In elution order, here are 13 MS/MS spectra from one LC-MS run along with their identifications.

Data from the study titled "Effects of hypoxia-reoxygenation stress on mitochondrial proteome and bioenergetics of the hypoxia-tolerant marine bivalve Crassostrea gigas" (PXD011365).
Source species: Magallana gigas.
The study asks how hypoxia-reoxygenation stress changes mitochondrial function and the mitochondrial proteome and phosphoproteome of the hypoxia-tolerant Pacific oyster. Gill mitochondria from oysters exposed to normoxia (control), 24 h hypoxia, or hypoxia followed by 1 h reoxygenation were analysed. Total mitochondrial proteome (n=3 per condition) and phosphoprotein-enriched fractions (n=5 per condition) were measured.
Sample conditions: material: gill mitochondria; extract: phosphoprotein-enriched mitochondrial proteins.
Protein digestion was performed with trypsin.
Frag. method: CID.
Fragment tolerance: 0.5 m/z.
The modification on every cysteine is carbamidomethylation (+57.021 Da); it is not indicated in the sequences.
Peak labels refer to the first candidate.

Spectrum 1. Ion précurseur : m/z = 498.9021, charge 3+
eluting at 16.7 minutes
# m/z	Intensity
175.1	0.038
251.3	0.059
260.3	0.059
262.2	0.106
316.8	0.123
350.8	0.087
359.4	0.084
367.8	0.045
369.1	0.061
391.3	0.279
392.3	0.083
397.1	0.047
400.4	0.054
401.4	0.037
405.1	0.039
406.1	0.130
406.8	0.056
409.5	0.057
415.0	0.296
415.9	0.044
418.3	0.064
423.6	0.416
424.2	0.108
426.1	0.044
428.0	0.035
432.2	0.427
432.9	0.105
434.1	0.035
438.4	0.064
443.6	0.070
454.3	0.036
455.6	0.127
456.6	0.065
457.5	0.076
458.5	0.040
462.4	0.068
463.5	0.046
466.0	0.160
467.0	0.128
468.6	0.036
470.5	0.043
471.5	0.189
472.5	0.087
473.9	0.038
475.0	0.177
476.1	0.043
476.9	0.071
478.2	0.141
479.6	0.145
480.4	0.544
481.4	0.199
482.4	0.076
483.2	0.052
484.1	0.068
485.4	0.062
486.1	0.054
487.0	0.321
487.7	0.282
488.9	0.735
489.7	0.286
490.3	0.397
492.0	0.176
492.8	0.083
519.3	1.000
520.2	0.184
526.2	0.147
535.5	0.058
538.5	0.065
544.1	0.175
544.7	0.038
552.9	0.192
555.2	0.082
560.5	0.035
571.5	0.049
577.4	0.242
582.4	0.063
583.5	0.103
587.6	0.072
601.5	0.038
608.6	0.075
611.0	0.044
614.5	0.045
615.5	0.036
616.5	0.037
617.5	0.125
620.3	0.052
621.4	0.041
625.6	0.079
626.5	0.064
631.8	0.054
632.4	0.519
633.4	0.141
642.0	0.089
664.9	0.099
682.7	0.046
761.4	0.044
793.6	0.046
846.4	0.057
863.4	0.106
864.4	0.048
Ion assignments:
m/z 175.1: y_1
m/z 262.2: y_2
m/z 391.3: y_3
m/z 519.3: y_4
m/z 632.4: y_5
m/z 316.8: y_5^2+
m/z 761.4: y_6
m/z 620.3: b_6
m/z 863.4: b_8
m/z 432.2: b_8^2+
m/z 488.9: b_9^2+
m/z 552.9: b_10^2+
m/z 617.5: b_11^2+
m/z 544.1: y_9^2+ or b_10-18^2+
m/z 392.3: y_3 iso1
m/z 520.2: y_4 iso1
m/z 633.4: y_5 iso1
m/z 864.4: b_8 iso1
Rank 1: SPHSPNNELQESR
Posterior probability: 0.99
Intensity explained: 35%

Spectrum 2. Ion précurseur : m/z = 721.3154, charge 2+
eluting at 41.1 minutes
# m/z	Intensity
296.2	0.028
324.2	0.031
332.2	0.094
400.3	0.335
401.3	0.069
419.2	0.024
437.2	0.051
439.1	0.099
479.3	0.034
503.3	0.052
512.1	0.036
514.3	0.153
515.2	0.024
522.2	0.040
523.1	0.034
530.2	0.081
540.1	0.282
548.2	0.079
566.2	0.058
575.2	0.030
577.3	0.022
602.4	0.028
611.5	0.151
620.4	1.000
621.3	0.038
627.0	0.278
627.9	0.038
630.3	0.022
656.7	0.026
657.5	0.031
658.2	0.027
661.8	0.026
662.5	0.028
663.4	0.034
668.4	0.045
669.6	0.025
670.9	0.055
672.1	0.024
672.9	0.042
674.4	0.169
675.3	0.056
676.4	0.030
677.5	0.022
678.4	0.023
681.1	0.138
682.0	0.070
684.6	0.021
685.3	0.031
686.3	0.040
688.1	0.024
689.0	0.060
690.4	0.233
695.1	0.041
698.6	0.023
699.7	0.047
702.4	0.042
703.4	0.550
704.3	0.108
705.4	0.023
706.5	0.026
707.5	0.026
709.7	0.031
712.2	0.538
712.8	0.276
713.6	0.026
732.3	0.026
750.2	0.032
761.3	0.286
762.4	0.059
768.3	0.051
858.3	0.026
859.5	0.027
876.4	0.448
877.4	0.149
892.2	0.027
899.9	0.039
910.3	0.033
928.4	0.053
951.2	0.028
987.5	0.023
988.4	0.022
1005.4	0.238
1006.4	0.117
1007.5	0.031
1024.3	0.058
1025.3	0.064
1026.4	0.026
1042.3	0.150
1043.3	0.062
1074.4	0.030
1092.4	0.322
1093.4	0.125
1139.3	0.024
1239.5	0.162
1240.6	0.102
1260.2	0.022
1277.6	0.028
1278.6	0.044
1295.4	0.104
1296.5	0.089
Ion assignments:
m/z 400.3: y_4
m/z 514.3: y_5
m/z 674.4: y_6
m/z 761.3: y_7
m/z 876.4: y_8
m/z 439.1: y_8^2+
m/z 1005.4: y_9
m/z 1092.4: y_10
m/z 1239.5: y_11
m/z 620.4: y_11^2+
m/z 437.2: b_4
m/z 566.2: b_5
m/z 681.1: b_6
m/z 768.3: b_7
m/z 928.4: b_8
m/z 1042.3: b_9
m/z 1139.3: b_10
m/z 1295.4: b_12
m/z 858.3: y_8-18
m/z 987.5: y_9-18
m/z 611.5: y_11-18^2+
m/z 332.2: b_3-18
m/z 419.2: b_4-18
m/z 548.2: b_5-18
m/z 750.2: b_7-18
m/z 910.3: b_8-18
m/z 1024.3: b_9-18
m/z 1025.3: b_9-17
m/z 1277.6: b_12-18
m/z 712.2: parent-18^2+
m/z 401.3: y_4 iso1
m/z 515.2: y_5 iso1
m/z 675.3: y_6 iso1
m/z 682.0: b_6 iso1
m/z 762.4: y_7 iso1
m/z 877.4: y_8 iso1
m/z 1006.4: y_9 iso1
m/z 1026.4: b_9-17 iso1
m/z 1043.3: b_9 iso1
m/z 1093.4: y_10 iso1
m/z 1240.6: y_11 iso1
m/z 1296.5: b_12 iso1
Rank 1: TTFSEDSCNPGVK
Posterior probability: 0.99
Intensity explained: 63%

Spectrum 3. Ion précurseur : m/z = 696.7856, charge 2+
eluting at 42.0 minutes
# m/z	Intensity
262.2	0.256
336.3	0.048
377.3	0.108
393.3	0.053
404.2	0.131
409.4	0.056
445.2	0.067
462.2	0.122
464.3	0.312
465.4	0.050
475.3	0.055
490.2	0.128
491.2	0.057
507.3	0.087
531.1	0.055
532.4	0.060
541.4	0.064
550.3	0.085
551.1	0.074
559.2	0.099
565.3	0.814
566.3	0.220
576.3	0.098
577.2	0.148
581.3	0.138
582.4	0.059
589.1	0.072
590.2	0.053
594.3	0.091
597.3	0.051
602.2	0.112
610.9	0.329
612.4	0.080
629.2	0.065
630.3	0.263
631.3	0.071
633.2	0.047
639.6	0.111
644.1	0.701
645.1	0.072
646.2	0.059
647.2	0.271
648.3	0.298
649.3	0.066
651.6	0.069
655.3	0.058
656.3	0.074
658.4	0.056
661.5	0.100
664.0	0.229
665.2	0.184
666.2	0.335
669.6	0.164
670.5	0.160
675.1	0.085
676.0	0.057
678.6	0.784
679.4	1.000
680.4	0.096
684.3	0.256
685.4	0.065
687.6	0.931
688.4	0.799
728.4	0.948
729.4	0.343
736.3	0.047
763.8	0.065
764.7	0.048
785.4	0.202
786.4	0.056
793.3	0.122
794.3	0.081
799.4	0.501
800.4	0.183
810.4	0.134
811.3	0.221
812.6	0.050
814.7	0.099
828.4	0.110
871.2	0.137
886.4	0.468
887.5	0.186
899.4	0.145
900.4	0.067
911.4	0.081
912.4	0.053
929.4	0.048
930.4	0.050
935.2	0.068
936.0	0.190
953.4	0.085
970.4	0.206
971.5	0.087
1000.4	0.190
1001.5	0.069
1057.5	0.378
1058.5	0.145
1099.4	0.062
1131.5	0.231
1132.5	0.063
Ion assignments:
m/z 262.2: y_2
m/z 377.3: y_3
m/z 464.3: y_4
m/z 565.3: y_5
m/z 728.4: y_6
m/z 799.4: y_7
m/z 886.4: y_8
m/z 1000.4: y_9
m/z 1057.5: y_10
m/z 610.9: y_11^2+
m/z 639.6: y_12^2+
m/z 393.3: b_4
m/z 507.3: b_5
m/z 594.3: b_6
m/z 828.4: b_8
m/z 929.4: b_9
m/z 1131.5: b_11
m/z 490.2: b_5-17
m/z 576.3: b_6-18
m/z 577.2: b_6-17
m/z 648.3: b_7-17
m/z 810.4: b_8-18
m/z 811.3: b_8-17
m/z 911.4: b_9-18
m/z 687.6: parent-18^2+
m/z 465.4: y_4 iso1
m/z 491.2: b_5-17 iso1
m/z 566.3: y_5 iso1
m/z 649.3: b_7-17 iso1
m/z 729.4: y_6 iso1
m/z 800.4: y_7 iso1
m/z 887.5: y_8 iso1
m/z 1001.5: y_9 iso1
m/z 1058.5: y_10 iso1
m/z 1132.5: b_11 iso1
Rank 1: DGYGNSAYTSDSR
Posterior probability: 0.99
Intensity explained: 47%

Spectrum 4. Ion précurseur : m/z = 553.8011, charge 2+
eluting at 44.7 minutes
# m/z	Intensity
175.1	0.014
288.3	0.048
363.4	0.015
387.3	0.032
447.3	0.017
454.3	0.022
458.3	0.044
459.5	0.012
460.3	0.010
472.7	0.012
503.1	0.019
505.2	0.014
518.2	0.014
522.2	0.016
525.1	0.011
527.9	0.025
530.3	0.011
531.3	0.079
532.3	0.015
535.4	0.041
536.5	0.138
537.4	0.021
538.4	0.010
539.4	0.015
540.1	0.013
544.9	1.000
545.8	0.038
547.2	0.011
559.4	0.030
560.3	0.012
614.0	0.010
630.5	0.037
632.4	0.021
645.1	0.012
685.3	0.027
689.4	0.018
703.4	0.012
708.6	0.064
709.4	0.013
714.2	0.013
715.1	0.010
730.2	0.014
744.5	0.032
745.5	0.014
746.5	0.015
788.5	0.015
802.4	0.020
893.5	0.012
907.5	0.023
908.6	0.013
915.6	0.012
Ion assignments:
m/z 288.3: y_2
m/z 387.3: y_3
m/z 458.3: y_4
m/z 559.4: y_5
m/z 630.5: y_6
m/z 744.5: y_7
m/z 907.5: y_8
m/z 454.3: y_8^2+
m/z 531.3: b_5-17
m/z 632.4: b_6-17
m/z 544.9: parent-18^2+
m/z 459.5: y_4 iso1
m/z 532.3: b_5-17 iso1
m/z 560.3: y_5 iso1
m/z 745.5: y_7 iso1
m/z 908.6: y_8 iso1
Rank 1: QAYNATAVIR
Posterior probability: 0.99
Intensity explained: 66%

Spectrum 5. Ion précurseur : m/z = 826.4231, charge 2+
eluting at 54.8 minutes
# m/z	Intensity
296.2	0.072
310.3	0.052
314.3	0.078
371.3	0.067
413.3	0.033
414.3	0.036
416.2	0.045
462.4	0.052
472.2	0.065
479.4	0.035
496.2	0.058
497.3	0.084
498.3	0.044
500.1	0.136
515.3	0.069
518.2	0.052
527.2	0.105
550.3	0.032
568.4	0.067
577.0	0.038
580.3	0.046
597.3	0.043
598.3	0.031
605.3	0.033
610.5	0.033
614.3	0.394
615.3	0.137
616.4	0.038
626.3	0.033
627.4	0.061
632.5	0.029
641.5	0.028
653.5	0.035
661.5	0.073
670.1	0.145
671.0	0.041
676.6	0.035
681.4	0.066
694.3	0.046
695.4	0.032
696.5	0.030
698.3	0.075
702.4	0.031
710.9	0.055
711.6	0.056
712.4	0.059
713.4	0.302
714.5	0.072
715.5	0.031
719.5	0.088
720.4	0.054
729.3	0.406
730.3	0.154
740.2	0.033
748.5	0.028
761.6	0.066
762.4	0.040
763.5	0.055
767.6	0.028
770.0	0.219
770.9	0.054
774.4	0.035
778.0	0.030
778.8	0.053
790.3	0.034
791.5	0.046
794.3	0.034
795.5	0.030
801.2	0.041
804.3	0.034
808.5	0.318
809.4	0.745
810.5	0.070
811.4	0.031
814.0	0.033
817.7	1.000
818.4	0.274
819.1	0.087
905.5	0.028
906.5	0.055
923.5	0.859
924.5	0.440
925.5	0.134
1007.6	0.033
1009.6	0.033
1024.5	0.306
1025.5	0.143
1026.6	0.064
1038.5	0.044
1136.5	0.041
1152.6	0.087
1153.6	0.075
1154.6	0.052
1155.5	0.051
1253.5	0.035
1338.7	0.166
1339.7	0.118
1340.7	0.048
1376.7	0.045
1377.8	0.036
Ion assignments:
m/z 413.3: y_3
m/z 527.2: y_4
m/z 614.3: y_5
m/z 713.4: y_6
m/z 923.5: y_8
m/z 1024.5: y_9
m/z 1152.6: y_10
m/z 1338.7: y_12
m/z 670.1: y_12^2+
m/z 719.5: y_13^2+
m/z 770.0: y_14^2+
m/z 314.3: b_3
m/z 371.3: b_4
m/z 500.1: b_5
m/z 729.3: b_7
m/z 1038.5: b_10
m/z 1376.7: b_13
m/z 597.3: y_5-17
m/z 905.5: y_8-18
m/z 906.5: y_8-17
m/z 1007.6: y_9-17
m/z 296.2: b_3-18
m/z 712.4: b_7-17
m/z 472.2: a_5
m/z 809.4: y_7-17 or b_8-17
m/z 817.7: parent-18^2+
m/z 818.4: parent-17^2+
m/z 615.3: y_5 iso1
m/z 714.5: y_6 iso1
m/z 730.3: b_7 iso1
m/z 924.5: y_8 iso1
m/z 1025.5: y_9 iso1
m/z 1153.6: y_10 iso1
m/z 1339.7: y_12 iso1
m/z 1377.8: b_13 iso1
Rank 1: [Acetyl]-ATVGEQTPIVSNHTR
Posterior probability: 0.99
Intensity explained: 68%

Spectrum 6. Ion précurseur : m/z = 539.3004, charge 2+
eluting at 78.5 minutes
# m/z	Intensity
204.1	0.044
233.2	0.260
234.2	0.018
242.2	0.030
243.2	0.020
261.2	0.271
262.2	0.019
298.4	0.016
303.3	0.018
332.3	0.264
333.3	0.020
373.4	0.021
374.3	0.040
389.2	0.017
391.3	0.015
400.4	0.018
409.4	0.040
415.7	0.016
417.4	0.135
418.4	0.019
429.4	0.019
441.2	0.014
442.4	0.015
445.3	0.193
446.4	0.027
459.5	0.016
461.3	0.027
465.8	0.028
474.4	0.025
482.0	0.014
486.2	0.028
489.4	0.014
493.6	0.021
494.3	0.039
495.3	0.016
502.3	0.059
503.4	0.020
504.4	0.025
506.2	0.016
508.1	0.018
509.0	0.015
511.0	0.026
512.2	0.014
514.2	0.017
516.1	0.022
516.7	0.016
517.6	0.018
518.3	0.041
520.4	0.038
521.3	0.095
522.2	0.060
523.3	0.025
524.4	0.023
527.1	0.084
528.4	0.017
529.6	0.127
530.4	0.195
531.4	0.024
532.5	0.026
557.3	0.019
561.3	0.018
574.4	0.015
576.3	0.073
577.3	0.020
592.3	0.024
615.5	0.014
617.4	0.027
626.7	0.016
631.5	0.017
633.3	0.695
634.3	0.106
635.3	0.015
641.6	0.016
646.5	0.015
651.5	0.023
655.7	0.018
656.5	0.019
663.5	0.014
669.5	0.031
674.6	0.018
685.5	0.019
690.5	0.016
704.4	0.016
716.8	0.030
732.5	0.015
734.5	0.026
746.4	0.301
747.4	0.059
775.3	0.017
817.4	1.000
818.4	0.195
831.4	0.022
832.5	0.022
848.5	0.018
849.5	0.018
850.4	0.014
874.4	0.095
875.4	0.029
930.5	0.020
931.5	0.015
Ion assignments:
m/z 204.1: y_2
m/z 374.3: y_4
m/z 461.3: y_5
m/z 576.3: y_6
m/z 633.3: y_7
m/z 746.4: y_8
m/z 817.4: y_9
m/z 409.4: y_9^2+
m/z 465.8: y_10^2+
m/z 261.2: b_2
m/z 332.3: b_3
m/z 445.3: b_4
m/z 502.3: b_5
m/z 617.4: b_6
m/z 874.4: b_9
m/z 233.2: a_2
m/z 417.4: a_4
m/z 530.4: parent-18^2+
m/z 446.4: b_4 iso1
m/z 503.4: b_5 iso1
m/z 577.3: y_6 iso1
m/z 634.3: y_7 iso1
m/z 818.4: y_9 iso1
m/z 875.4: b_9 iso1
Rank 1: FLALGDSAVGK
Posterior probability: 0.99
Intensity explained: 69%

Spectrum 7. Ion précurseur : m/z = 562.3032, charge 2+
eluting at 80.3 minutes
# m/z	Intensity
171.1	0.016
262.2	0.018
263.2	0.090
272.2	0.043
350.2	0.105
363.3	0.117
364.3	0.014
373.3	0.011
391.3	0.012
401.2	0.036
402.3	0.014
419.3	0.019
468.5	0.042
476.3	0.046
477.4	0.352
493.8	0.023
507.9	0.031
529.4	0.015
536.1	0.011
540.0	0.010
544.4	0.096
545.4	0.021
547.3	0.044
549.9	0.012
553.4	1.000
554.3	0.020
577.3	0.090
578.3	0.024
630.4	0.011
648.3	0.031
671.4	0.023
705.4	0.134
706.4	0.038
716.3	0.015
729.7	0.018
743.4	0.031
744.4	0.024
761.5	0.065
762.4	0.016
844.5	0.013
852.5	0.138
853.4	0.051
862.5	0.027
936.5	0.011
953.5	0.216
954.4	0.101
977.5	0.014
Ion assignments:
m/z 262.2: y_2
m/z 363.3: y_3
m/z 476.3: y_4
m/z 577.3: y_5
m/z 705.4: y_6
m/z 852.5: y_7
m/z 953.5: y_8
m/z 477.4: y_8^2+
m/z 272.2: b_3
m/z 547.3: b_5
m/z 648.3: b_6
m/z 761.5: b_7
m/z 862.5: b_8
m/z 977.5: b_9
m/z 401.2: b_4-18
m/z 743.4: b_7-18
m/z 844.5: b_8-18
m/z 553.4: parent-18^2+
m/z 364.3: y_3 iso1
m/z 578.3: y_5 iso1
m/z 706.4: y_6 iso1
m/z 762.4: b_7 iso1
m/z 853.4: y_7 iso1
m/z 954.4: y_8 iso1
Rank 1: GITFQTLTDK
Posterior probability: 0.99
Intensity explained: 80%

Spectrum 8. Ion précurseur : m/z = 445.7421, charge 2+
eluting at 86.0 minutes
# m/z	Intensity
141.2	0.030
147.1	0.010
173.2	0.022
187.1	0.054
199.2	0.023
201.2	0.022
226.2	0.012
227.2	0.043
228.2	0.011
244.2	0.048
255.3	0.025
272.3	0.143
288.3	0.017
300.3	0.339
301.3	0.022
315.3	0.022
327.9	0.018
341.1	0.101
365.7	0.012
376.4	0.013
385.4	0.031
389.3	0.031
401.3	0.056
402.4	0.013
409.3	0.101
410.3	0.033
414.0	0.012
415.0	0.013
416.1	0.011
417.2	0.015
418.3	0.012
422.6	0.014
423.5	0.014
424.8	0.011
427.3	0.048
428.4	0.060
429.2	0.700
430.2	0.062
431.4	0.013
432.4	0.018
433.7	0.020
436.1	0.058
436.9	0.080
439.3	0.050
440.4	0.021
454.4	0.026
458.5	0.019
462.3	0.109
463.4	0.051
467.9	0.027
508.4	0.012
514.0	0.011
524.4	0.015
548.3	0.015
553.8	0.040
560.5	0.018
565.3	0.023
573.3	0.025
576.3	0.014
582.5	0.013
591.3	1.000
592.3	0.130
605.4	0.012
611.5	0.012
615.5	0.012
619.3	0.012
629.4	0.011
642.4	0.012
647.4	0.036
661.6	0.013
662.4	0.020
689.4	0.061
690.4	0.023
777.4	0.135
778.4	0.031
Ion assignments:
m/z 244.2: y_2
m/z 315.3: y_3
m/z 462.3: y_4
m/z 591.3: y_5
m/z 777.4: y_6
m/z 389.3: y_6^2+
m/z 300.3: b_2
m/z 429.2: b_3
m/z 647.4: b_5
m/z 227.2: y_2-17
m/z 573.3: y_5-18
m/z 272.3: a_2
m/z 401.3: a_3
m/z 436.9: parent-18^2+
m/z 430.2: b_3 iso1
m/z 592.3: y_5 iso1
m/z 778.4: y_6 iso1
Rank 1: LWEFAPK
Posterior probability: 0.99
Intensity explained: 68%

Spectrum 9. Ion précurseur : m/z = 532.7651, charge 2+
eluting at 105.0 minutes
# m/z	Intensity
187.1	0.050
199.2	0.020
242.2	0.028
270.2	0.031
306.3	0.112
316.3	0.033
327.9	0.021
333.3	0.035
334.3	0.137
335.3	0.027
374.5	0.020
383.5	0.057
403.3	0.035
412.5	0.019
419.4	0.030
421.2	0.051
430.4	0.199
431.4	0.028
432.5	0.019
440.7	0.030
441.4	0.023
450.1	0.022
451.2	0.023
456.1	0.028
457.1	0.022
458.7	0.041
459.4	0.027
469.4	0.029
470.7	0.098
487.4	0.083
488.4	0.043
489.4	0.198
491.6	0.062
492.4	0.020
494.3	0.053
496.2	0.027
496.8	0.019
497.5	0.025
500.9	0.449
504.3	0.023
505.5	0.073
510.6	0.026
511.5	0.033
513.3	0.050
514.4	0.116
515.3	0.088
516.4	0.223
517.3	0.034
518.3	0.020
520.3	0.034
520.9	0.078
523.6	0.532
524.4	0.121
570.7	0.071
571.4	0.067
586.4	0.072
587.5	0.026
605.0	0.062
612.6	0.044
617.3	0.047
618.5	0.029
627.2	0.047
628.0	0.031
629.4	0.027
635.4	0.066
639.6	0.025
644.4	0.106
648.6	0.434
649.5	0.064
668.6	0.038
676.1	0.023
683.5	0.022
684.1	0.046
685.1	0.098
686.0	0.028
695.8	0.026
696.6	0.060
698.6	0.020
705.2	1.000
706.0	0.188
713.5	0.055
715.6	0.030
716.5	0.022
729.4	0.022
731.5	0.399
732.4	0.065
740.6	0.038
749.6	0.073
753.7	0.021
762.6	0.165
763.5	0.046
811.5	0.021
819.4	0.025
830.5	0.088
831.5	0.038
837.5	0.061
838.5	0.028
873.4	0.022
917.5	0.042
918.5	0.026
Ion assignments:
m/z 333.3: y_2
m/z 430.4: y_3
m/z 644.4: y_5
m/z 731.5: y_6
m/z 917.5: y_7
m/z 334.3: b_2
m/z 421.2: b_3
m/z 635.4: b_5
m/z 513.3: y_4-18
m/z 514.4: y_4-17
m/z 713.5: y_6-18
m/z 516.4: b_4-18
m/z 617.3: b_5-18
m/z 306.3: a_2
m/z 523.6: parent-18^2+
m/z 431.4: y_3 iso1
m/z 517.3: b_4-18 iso1
Rank 1: M[Oxidation]WSLTPWK
Posterior probability: 0.99
Intensity explained: 29%

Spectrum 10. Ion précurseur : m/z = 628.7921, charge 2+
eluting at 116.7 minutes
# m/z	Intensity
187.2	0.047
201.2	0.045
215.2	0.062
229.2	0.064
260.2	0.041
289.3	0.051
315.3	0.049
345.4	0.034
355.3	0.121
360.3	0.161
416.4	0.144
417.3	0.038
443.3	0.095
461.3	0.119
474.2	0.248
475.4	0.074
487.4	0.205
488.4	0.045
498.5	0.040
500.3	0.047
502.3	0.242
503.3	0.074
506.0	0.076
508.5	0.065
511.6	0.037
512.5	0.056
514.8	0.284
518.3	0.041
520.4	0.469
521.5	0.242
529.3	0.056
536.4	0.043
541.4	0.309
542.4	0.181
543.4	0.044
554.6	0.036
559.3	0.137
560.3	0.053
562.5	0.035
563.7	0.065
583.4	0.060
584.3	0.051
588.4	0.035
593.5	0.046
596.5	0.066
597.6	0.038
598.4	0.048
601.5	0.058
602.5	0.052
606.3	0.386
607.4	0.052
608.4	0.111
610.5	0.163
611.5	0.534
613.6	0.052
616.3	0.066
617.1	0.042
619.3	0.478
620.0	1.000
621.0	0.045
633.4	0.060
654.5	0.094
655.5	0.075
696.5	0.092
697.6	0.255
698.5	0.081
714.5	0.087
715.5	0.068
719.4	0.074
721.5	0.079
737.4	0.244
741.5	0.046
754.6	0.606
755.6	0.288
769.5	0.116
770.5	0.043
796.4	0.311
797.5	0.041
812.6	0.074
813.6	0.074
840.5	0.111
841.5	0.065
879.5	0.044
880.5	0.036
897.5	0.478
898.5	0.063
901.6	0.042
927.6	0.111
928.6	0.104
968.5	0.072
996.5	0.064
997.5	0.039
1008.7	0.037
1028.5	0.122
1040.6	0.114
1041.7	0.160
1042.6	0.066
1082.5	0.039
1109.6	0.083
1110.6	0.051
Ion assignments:
m/z 289.3: y_2
m/z 520.4: y_4
m/z 633.4: y_5
m/z 796.4: y_6
m/z 897.5: y_7
m/z 1028.5: y_8
m/z 514.8: y_8^2+
m/z 229.2: b_2
m/z 461.3: b_4
m/z 737.4: b_6
m/z 968.5: b_8
m/z 1082.5: b_9
m/z 502.3: y_4-18
m/z 443.3: b_4-18
m/z 606.3: b_5-18
m/z 719.4: b_6-18
m/z 201.2: a_2
m/z 360.3: y_3 or b_3
m/z 620.0: parent-18^2+
m/z 607.4: b_5-18 iso1
m/z 797.5: y_6 iso1
m/z 898.5: y_7 iso1
Rank 1: DLMTYLCANR
Posterior probability: 0.99
Intensity explained: 36%

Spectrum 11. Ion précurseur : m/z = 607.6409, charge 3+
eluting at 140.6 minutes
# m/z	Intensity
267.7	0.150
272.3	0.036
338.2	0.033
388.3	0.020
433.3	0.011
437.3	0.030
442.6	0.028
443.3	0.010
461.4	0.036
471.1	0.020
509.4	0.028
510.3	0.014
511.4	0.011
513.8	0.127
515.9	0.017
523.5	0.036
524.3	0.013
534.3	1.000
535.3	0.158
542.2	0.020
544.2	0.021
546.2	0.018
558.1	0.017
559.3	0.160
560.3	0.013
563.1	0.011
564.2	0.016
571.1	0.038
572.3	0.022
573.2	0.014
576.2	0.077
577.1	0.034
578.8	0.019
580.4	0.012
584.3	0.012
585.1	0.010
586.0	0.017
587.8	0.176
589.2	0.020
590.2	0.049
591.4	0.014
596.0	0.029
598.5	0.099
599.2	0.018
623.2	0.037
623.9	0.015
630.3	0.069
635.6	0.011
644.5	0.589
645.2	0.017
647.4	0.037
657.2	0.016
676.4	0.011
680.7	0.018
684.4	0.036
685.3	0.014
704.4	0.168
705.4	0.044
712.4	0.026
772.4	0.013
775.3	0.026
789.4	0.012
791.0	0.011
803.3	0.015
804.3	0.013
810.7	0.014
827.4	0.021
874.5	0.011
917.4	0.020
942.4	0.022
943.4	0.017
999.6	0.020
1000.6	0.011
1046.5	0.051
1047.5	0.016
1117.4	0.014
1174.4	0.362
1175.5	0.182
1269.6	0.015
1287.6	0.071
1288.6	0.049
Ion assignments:
m/z 338.2: y_2
m/z 437.3: y_3
m/z 534.3: y_4
m/z 267.7: y_4^2+
m/z 647.4: y_5
m/z 704.4: y_6
m/z 775.3: y_7
m/z 623.2: y_11^2+
m/z 461.4: b_4
m/z 576.2: b_5
m/z 1046.5: b_9
m/z 559.3: b_10^2+
m/z 1174.4: b_11
m/z 587.8: b_11^2+
m/z 1287.6: b_12
m/z 644.5: b_12^2+
m/z 630.3: y_5-17
m/z 535.3: y_4 iso1
m/z 577.1: b_5 iso1
m/z 705.4: y_6 iso1
m/z 1047.5: b_9 iso1
m/z 1175.5: b_11 iso1
m/z 1288.6: b_12 iso1
Rank 1: LSFLDPDEEAGIPVYR
Posterior probability: 0.99
Intensity explained: 74%

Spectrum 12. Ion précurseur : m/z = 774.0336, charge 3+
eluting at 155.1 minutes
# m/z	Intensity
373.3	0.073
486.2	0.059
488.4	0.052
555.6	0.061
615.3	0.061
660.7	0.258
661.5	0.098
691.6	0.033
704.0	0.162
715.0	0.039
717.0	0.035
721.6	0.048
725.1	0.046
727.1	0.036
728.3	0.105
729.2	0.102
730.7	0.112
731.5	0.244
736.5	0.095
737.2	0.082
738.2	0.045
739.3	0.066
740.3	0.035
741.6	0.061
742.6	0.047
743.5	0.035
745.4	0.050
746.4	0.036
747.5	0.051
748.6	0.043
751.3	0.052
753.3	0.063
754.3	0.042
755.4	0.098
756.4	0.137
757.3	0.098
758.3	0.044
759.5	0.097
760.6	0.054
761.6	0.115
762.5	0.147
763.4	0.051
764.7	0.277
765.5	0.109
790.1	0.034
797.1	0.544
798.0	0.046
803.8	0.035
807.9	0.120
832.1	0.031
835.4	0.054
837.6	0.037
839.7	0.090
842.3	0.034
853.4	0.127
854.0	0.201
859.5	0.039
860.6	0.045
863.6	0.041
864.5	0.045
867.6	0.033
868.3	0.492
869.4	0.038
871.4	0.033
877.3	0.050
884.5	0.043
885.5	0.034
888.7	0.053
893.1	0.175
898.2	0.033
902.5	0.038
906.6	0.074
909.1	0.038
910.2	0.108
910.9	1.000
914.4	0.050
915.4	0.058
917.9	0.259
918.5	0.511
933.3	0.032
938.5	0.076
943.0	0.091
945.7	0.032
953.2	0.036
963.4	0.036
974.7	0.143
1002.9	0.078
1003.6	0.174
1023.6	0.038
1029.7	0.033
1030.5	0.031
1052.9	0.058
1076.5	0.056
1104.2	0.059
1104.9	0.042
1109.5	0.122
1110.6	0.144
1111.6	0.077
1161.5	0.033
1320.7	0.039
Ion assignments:
m/z 704.0: y_12^2+
m/z 797.1: y_13^2+
m/z 853.4: y_14^2+
m/z 917.9: y_15^2+
m/z 974.7: y_16^2+
m/z 373.3: b_3
m/z 486.2: b_4
m/z 615.3: b_5
m/z 728.3: b_6
m/z 914.4: b_7
m/z 1320.7: b_10
m/z 660.7: b_10^2+
m/z 868.3: y_8-17
m/z 869.4: y_8-17 iso1
Rank 1: [Acetyl]-SWGIELWDQYDTIASHTQK
Posterior probability: 0.99
Intensity explained: 25%

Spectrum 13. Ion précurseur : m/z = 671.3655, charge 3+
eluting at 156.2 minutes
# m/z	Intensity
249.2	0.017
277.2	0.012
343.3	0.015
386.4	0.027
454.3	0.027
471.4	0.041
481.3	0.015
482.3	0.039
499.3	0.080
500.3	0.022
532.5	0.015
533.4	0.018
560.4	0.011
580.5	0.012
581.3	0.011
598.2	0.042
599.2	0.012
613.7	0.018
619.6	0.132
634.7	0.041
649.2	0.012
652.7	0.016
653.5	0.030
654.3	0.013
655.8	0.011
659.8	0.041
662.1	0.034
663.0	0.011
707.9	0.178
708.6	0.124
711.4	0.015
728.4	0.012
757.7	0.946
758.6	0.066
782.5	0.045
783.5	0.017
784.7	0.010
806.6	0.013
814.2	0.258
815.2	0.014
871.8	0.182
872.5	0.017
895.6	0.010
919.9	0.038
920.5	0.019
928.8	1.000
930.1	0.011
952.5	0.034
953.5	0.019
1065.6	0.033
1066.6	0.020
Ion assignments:
m/z 782.5: y_7
m/z 634.7: y_12^2+
m/z 707.9: y_13^2+
m/z 757.7: y_14^2+
m/z 814.2: y_15^2+
m/z 871.8: y_16^2+
m/z 928.8: y_17^2+
m/z 619.6: y_17^3+
m/z 386.4: b_4
m/z 499.3: b_5
m/z 598.2: b_6
m/z 708.6: b_14^2+
m/z 482.3: b_5-17
m/z 471.4: a_5
m/z 500.3: b_5 iso1
m/z 599.2: b_6 iso1
m/z 783.5: y_7 iso1
Rank 1: GVNDIVFDIASVANSHLLK
Posterior probability: 0.90
Intensity explained: 83%